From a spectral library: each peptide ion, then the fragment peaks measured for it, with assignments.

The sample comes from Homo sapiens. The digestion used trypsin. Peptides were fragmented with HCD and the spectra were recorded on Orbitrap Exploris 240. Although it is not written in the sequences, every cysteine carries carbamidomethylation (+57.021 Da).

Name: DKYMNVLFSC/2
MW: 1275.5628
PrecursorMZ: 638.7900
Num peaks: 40
133.043 14 immonium C(cam)
136.076 23 immonium Y
147.113 11
157.134 43
162.023 13
169.134 17
175.120 15
179.049 100 y1
185.129 22
187.072 7
197.129 17
201.123 33
226.120 25 b2-H2O
229.119 11
244.094 7
244.130 9 b2
248.070 7 y2-H2O
261.157 10
266.081 81 y2
318.178 9
407.195 7 b3
413.150 8 y3
431.259 12
463.210 12
571.395 8
576.290 9
623.350 11
643.419 16
690.337 18
721.362 8
751.347 13 b6
752.390 10
765.406 9
818.401 14
839.541 11
864.442 9
865.468 13
949.469 10
980.507 15
1093.584 11
Probability correct: 99%

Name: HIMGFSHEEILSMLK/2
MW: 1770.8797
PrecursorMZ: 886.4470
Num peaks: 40
166.061 9
178.134 10
207.125 7
223.155 80 a2
235.119 50
251.150 51 b2
260.197 12 y2
348.202 9
364.180 20 b3-H2O
391.236 6 y3
416.260 11
463.231 8
478.270 8 y4
497.296 26
502.291 10
534.733 20 b9²⁺
545.822 100
577.779 6
591.261 14
591.774 12
644.373 18
647.814 6 b11²⁺
648.319 7 b11²⁺ 13C
659.878 19
675.380 7
682.330 18 b12-H2O²⁺
682.830 18 b12-H2O²⁺ 13C
691.331 11 b12²⁺
743.444 38
761.378 7 y13²⁺
856.528 48
931.399 10
993.584 7
1044.478 8
1068.448 8 b9
1131.514 6
1181.539 6 b10
1186.610 7 y10
1390.709 9 y12
1521.741 31 y13
Probability correct: 99%

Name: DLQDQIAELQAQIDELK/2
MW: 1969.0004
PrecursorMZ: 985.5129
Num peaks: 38
159.091 22
171.693 18
173.129 17
175.120 28
201.124 57 a2
229.118 33 b2
242.152 21
244.094 48
251.103 34
259.091 37
261.090 26
318.918 18
357.174 30 b3
472.201 24 b4
504.268 22 y4
602.676 19
617.348 34 y5
710.347 20
730.404 17
736.421 20
786.373 20
816.434 29 y7
881.314 20
937.528 25
944.487 36 y8
1057.587 45 y9
1181.671 23
1182.680 85
1183.664 47
1186.620 31 y10
1257.670 100 y11
1272.646 28
1329.745 35
1370.711 28
1373.699 28
1402.154 19
1557.245 21
2006.993 20
Probability correct: 99%